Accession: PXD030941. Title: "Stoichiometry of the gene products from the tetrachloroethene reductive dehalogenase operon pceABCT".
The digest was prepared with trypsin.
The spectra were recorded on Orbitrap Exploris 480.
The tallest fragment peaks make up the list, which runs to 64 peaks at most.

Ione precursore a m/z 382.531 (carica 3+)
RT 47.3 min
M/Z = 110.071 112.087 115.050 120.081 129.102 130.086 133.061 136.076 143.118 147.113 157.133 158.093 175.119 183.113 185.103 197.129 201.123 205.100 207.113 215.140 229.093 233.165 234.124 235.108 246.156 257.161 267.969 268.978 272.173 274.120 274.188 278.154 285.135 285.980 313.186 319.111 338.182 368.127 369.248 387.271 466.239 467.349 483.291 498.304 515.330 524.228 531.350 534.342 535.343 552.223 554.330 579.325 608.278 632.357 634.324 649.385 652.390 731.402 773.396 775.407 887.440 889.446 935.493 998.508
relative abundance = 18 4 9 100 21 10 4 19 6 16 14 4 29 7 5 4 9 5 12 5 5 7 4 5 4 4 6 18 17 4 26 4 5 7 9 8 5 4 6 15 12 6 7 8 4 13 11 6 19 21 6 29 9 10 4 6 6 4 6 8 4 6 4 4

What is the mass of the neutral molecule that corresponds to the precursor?
A neutral mass of 1144.571 Da follows from (m/z − 1.00728) × 3.

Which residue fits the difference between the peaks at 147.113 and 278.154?
Difference 131.041, in line with methionine (M) (residue mass 131.040).

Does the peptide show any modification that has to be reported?
No.

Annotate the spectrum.
147.11 y1, 278.15 y2, 634.32 y5, 998.51 y8, 129.10 y1-H2O, 130.09 y1-NH3, 233.17 a2, 110.07 imm H, 120.08 imm F

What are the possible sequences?
1. FLNHENLMK (99%)

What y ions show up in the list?
y1, y2, y5 and y8.

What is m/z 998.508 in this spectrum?
The ion y8 gives the peak at m/z 998.508; it corresponds to the last 8 residues (LNHENLMK), charge 1+.